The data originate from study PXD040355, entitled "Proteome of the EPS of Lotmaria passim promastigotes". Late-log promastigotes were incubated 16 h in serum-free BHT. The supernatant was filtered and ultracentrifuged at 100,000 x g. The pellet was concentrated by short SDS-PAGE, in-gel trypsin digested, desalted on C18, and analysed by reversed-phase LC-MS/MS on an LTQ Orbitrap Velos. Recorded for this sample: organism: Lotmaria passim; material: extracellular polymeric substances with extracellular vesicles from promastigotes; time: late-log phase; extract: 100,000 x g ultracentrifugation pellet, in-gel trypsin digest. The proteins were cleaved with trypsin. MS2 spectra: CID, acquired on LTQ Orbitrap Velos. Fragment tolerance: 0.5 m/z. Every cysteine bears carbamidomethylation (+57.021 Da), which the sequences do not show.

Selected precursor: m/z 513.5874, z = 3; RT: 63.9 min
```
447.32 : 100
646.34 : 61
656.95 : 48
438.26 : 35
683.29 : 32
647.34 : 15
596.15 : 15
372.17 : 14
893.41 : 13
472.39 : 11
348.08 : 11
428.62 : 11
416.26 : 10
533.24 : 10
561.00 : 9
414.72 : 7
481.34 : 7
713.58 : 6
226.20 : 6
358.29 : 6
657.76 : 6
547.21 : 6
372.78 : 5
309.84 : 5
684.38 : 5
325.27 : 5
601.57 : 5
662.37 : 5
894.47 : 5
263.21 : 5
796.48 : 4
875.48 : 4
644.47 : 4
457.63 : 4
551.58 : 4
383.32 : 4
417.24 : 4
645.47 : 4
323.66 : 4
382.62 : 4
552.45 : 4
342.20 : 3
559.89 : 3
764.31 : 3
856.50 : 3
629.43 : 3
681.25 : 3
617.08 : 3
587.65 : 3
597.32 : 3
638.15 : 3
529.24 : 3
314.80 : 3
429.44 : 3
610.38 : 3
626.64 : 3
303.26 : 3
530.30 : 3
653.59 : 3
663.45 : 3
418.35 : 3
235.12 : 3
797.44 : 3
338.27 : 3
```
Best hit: SKMDALPLSEEYR - 99%
Mods: none | Molecular formula: C66H107N17O23S | Precursor mass error: -2.8 ppm | Bond coverage: 7 of 12 | Stretches of unproven order: S1-K2, M3-A5, Y12-R13
Labelled peaks:
b6^2 323.66
y2 338.27
b7^2 372.17
b8^2 428.62
y7-H2O^2 438.26
y7^2 447.32
b9^2 472.39
b5 533.24
y4 596.15
y4 isotope 597.32
b6 646.34
b6 isotope 647.34
y11^2 662.37
y5 683.29
y5 isotope 684.38
b8 856.50
y7 893.41
y7 isotope 894.47